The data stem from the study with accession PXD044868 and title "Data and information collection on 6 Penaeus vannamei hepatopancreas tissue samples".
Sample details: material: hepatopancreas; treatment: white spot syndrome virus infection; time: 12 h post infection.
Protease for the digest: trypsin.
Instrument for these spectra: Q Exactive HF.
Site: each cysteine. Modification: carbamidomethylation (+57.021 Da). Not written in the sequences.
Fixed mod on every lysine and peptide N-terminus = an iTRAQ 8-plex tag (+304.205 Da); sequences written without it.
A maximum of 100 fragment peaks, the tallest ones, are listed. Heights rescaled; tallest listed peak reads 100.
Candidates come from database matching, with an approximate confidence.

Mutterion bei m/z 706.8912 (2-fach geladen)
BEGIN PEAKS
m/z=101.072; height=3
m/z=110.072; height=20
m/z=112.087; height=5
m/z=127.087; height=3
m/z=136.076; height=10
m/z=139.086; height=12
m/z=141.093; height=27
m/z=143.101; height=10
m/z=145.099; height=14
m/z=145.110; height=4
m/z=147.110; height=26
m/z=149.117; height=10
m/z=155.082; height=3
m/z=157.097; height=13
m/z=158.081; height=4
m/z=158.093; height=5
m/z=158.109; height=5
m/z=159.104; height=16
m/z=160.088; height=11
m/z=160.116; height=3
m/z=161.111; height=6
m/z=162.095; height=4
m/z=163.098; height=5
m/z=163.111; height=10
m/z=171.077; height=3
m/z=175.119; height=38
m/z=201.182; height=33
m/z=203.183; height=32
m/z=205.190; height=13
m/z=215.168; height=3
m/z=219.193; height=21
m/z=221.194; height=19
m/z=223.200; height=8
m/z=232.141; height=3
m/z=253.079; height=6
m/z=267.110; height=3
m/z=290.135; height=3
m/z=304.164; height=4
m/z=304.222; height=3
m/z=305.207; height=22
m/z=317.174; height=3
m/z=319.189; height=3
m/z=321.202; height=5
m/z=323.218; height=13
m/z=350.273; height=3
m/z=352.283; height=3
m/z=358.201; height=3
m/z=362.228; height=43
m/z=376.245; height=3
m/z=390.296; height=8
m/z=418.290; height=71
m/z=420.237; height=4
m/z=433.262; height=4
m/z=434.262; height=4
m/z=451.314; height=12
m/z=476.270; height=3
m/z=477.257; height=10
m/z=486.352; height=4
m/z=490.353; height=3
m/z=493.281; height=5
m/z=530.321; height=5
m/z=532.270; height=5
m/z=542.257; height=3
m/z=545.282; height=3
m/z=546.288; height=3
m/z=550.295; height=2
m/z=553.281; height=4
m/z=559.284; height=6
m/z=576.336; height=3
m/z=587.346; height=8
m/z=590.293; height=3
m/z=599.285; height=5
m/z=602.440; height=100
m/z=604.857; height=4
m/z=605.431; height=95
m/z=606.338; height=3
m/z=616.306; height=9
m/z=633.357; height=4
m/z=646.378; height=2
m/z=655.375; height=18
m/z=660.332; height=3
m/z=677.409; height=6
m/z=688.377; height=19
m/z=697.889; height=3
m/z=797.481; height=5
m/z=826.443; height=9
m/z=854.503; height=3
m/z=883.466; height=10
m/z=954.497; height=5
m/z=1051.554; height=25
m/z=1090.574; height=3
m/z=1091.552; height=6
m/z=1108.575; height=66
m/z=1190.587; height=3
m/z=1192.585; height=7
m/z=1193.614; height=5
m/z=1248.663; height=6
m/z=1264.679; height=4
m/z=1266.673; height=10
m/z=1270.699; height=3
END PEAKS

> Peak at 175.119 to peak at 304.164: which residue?
Gap: 129.045 | Match: glutamate (E) | Residue mass: 129.043

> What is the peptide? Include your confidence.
{"GPAGPIGPTGER": "99%"}

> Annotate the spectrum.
{"y1": 175.119, "y11": 1051.554, "y9": 883.466, "y6": 616.306, "y8": 826.443, "b4": 587.346, "y5": 559.284, "immonium R-NH3": 112.087, "y1-NH3": 158.093, "y10": 954.497, "y6-NH3": 599.285, "b6": 797.481, "b3": 530.321, "y2": 304.164, "b7": 854.503, "precursor-H2O++": 697.889, "y5-NH3": 542.257}

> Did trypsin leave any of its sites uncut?
Missed sites: 0.

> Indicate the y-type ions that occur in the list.
y1, y2, y5, y6, y8, y9, y10 and y11.

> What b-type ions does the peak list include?
b3, b4, b6 and b7.